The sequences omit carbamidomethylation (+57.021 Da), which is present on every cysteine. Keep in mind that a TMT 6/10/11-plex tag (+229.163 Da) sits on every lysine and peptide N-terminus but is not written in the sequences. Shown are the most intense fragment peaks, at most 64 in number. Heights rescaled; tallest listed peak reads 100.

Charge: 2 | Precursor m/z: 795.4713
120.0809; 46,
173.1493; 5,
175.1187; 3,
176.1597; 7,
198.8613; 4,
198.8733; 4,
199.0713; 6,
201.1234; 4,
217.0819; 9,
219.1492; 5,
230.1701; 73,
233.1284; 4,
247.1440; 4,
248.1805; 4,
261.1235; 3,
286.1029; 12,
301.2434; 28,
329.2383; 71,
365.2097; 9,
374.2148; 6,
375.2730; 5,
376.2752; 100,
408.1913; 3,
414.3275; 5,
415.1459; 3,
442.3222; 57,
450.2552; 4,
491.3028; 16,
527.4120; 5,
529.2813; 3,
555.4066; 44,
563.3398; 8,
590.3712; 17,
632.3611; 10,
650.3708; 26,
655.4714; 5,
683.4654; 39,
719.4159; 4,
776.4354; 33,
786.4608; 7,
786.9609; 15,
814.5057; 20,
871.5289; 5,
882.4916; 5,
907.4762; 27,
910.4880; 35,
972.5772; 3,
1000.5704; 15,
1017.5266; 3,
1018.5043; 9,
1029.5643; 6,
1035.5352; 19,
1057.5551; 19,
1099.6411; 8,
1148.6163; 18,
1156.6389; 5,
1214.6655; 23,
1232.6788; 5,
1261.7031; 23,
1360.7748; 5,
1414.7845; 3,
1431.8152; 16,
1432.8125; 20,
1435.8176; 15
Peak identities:
| m/z | ion |
|---|---|
| 230.1701 | whole tag |
| 301.2434 | a1 |
| 329.2383 | b1 |
| 376.2752 | y1 |
| 414.3275 | a2 |
| 442.3222 | b2 |
| 491.3028 | y2 |
| 527.4120 | a3 |
| 555.4066 | b3 |
| 590.3712 | y3 |
| 655.4714 | a4 |
| 683.4654 | b4 |
| 719.4159 | y4 |
| 776.4354 | y5 |
| 786.4608 | parent-H2O²⁺ |
| 786.9609 | parent-NH3²⁺ |
| 814.5057 | b5 |
| 871.5289 | b6 |
| 907.4762 | y6 |
| 972.5772 | a7 |
| 1000.5704 | b7 |
| 1017.5266 | y7-H2O |
| 1018.5043 | y7-NH3 |
| 1035.5352 | y7 |
| 1099.6411 | b8 |
| 1148.6163 | y8 |
| 1214.6655 | b9 |
| 1261.7031 | y9 |
Peptide call: VLLQMGEVDK
Probability: 0.99
PTMs: only the fixed ones
Formula: C65[13C]8H126N14[15N]2O20S
Precursor mass error: +1.0 ppm
Matched intensity: 68%
Bond coverage: 9 of 9
Precursor neutral mass: 1588.928 Da
Specificity: one end was not made by the enzyme
Residues the ladder does not order: none

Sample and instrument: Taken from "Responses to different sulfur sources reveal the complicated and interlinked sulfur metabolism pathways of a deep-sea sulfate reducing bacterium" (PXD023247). The sample analysed here came from Oceanidesulfovibrio marinus. For digestion, trypsin was used. Instrument: Q Exactive Plus; fragmentation: HCD.